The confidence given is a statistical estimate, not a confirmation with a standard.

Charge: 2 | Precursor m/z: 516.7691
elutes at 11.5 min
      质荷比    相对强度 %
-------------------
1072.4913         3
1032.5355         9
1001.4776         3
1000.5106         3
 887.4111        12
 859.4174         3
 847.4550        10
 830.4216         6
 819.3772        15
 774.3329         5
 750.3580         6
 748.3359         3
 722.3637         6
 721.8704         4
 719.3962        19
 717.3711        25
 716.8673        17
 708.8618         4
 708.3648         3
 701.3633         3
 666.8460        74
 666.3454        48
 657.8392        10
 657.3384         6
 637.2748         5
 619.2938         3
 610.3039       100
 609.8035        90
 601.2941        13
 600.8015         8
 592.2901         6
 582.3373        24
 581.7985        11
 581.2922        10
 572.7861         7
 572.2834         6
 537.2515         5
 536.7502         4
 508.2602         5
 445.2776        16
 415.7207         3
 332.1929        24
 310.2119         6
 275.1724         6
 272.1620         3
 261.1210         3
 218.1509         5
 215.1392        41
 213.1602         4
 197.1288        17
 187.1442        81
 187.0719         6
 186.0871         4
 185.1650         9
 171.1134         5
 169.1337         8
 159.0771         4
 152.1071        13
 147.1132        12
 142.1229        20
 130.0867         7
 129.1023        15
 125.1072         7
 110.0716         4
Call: GQQHHLGGAK (prob. 0.99)
Mods: none
Chemical formula: C43H69N17O13
Intensity explained: 18%
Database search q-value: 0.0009
Source protein: Fibrinogen gamma chain (FGG, P02679)
Location: 423-432
Order taken from the database: G1-Q2
Interpreted peaks: y4 332.1929; y6 582.3373; y7 719.3962; y5 445.2776; y1-H2O 129.1023; y1 147.1132; y8 847.4550; p 1032.5355; y1-NH3 130.0867; y8-NH3 830.4216; y3 275.1724; p-NH3^2+ 508.2602; y2 218.1509; b2 186.0871; imm H 110.0716; y8-NH3^2+ 415.7207

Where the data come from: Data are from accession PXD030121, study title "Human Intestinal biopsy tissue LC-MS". Origin (species): Homo sapiens. Sample conditions: material: colon biopsy tissue; clinical group: severe ulcerative colitis; treatment: none (no infliximab history). Protease: trypsin. How were the spectra acquired? On Orbitrap Exploris 480, using HCD.